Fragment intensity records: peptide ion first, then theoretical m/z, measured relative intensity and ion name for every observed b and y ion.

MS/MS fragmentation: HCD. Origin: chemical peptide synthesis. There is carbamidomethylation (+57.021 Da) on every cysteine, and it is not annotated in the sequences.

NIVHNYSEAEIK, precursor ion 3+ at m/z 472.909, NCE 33
147.113	93	y(1)
228.134	24	b(2)
260.197	100	y(2)
327.203	4	b(3)
371.188	3	b(6)^2
389.239	15	y(3)
460.277	71	y(4)
464.262	10	b(4)
545.762	55	y(9)^2
578.305	6	b(5)
589.319	56	y(5)
595.296	13	y(10)^2
651.838	3	y(11)^2
676.351	57	y(6)
741.368	3	b(6)
839.415	24	y(7)
953.457	60	y(8)
1090.516	6	y(9)

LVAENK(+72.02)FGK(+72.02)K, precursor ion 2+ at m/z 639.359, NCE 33
147.113	15	y(1)
213.160	40	b(2)
284.197	8	b(3)
347.229	17	y(2)
404.250	22	y(3)
533.282	2	y(8)^2
551.319	23	y(4)
751.435	12	y(5)
865.478	27	y(6)
994.520	21	y(7)
1065.557	100	y(8)
1164.626	8	y(9)

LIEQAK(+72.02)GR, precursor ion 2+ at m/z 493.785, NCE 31
175.119	9	y(1)
227.175	28	b(2)
232.140	17	y(2)
252.150	2	y(4)^2
316.180	1	y(5)^2
356.218	4	b(3)
378.219	1	b(6)^2
380.701	2	y(6)^2
432.257	13	y(3)
437.243	2	y(7)^2
503.294	26	y(4)
555.314	1	b(5)
631.352	27	y(5)
760.395	100	y(6)
873.479	10	y(7)

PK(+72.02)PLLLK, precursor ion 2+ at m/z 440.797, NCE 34
147.113	100	y(1)
260.197	77	y(2)
298.176	28	b(2)
373.281	73	y(3)
486.365	66	y(4)
508.313	23	b(4)
783.534	40	y(6)

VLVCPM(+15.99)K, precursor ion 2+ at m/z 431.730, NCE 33
147.113	23	y(1)
213.160	38	b(2)
294.148	13	y(2)
312.228	3	b(3)
391.201	100	y(3)

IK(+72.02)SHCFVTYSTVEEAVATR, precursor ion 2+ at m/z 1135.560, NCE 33
175.119	30	y(1)
276.167	7	y(2)
314.207	19	b(2)
347.204	13	y(3)
401.239	17	b(3)
446.272	8	y(4)
517.309	19	y(5)
538.298	22	b(4)
646.352	17	y(6)
775.394	14	y(7)
874.463	8	y(8)
975.511	23	y(9)
1062.543	56	y(10)
1225.606	38	y(11)
1326.654	100	y(12)
1425.722	49	y(13)
1572.790	56	y(14)

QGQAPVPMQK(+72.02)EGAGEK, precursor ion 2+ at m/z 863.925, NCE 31
147.113	6	y(1)
186.087	10	b(2)
276.155	5	y(2)
314.146	48	b(3)
333.177	3	y(3)
385.183	18	b(4)
404.214	8	y(4)
461.235	23	y(5)
482.236	6	b(5)
525.250	4	y(9)^2
569.290	1	b(10)^2
573.777	36	y(10)^2
581.304	15	b(6)
590.278	16	y(6)
671.837	2	y(12)^2
707.356	2	y(13)^2
790.394	13	y(7)
918.453	8	y(8)
1049.493	3	y(9)
1137.572	1	b(10)
1146.546	100	y(10)
1342.667	41	y(12)
1413.704	12	y(13)

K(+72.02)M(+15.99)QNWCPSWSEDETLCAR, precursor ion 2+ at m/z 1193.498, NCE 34
175.119	73	y(1)
246.156	34	y(2)
348.159	100	b(2)
476.217	51	b(3)
590.260	56	b(4)
776.340	42	b(5)
883.843	18	b(13)^2
1910.780	28	y(15)

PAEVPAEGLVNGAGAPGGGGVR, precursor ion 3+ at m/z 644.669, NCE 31
169.097	15	b(2)
175.119	51	y(1)
223.130	2	y(5)^2
274.187	4	y(2)
298.140	33	b(3)
335.685	3	y(8)^2
364.196	2	y(9)^2
397.208	22	b(4)
428.225	10	y(11)^2
445.252	10	y(5)
485.247	8	y(12)^2
494.261	6	b(5)
502.273	14	y(6)
565.298	9	b(6)
599.326	100	y(7)
670.363	16	y(8)
684.355	8	y(16)^2
694.341	8	b(7)
727.385	65	y(9)
751.362	25	b(8)
855.443	13	y(11)
864.446	14	b(9)

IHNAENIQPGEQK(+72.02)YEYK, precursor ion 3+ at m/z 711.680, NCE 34
147.113	11	y(1)
251.150	18	b(2)
283.140	3	b(5)^2
310.176	18	y(2)
340.162	12	b(6)^2
365.193	14	b(3)
396.704	4	b(7)^2
436.230	12	b(4)
439.219	5	y(3)
565.273	21	b(5)
602.282	13	y(4)
602.291	13	b(11)^2
607.290	37	y(9)^2
671.320	1	y(10)^2
679.316	100	b(6)
792.400	34	b(7)
802.398	13	y(5)
849.404	1	y(13)^2
912.432	2	b(15)^2
920.458	14	b(8)
930.457	9	y(6)
1059.499	6	y(7)
1116.521	16	y(8)
1213.573	96	y(9)
1331.634	1	b(12)

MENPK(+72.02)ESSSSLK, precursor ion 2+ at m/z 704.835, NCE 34
147.113	51	y(1)
260.197	20	y(2)
261.090	61	b(2)
347.229	16	y(3)
375.133	23	b(3)
488.208	10	b(8)^2
517.772	89	y(9)^2
608.325	36	y(6)
937.484	29	y(8)
1034.536	100	y(9)
1148.579	33	y(10)